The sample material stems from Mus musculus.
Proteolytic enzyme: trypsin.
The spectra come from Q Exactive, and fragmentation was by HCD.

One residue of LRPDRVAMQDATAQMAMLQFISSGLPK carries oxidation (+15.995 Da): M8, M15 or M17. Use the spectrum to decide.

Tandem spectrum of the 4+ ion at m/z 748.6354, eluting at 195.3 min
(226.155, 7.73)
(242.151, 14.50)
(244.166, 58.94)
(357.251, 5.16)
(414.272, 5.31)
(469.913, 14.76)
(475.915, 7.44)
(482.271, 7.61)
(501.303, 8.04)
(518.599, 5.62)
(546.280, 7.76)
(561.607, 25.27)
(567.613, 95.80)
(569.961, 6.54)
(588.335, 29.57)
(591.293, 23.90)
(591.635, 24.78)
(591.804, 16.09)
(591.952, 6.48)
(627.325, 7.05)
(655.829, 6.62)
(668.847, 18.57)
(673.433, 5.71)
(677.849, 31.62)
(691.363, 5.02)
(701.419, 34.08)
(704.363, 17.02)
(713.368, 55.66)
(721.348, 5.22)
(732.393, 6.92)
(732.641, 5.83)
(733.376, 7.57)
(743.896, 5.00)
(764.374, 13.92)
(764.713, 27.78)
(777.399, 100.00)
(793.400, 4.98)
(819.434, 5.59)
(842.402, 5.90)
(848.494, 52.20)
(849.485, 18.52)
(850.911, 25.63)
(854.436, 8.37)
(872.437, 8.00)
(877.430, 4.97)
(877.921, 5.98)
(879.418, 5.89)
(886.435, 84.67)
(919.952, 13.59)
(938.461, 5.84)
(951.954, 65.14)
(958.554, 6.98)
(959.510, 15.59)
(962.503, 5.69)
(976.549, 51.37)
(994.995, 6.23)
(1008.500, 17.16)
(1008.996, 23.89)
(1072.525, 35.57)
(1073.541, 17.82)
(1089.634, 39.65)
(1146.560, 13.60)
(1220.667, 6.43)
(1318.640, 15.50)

Checked against b15^3 at 567.613, b15^2 at 850.911 and b16^2 at 886.435: M15 fits, no fit for M17. The fragment evidence, b12^2 at 677.849, b13^2 at 713.368 and b14^2 at 777.399, agrees with M15 but not with M8. LRPDRVAMQDATAQM[+15.9949]AMLQFISSGLPK, modified at M15.

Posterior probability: 0.99
Explained peaks: 226.155 [y2-H2O], 242.151 [y5-H2O^2], 244.166 [y2], 357.251 [y3], 414.272 [y4], 475.915 [b13^3], 482.271 [b4], 501.303 [y5], 518.599 [b14^3], 567.613 [b15^3], 588.335 [y6], 591.293 [b16^3], 591.804 [b10^2], 627.325 [b11^2], 668.847 [b12-H2O^2], 677.849 [b12^2], 701.419 [y7], 704.363 [b13-H2O^2], 713.368 [b13^2], 732.641 [parent-CH4SO^4], 764.374 [b20^3], 764.713 [b20^3 13C], 777.399 [b14^2], 842.402 [b15-NH3^2], 848.494 [y8], 850.911 [b15^2], 877.430 [b16-H2O^2], 877.921 [b16-NH3^2], 886.435 [b16^2], 951.954 [b17^2], 959.510 [y9-NH3], 976.549 [y9], 1008.500 [b18^2], 1008.996 [b18^2 13C], 1072.525 [b19^2], 1089.634 [y10], 1220.667 [y11]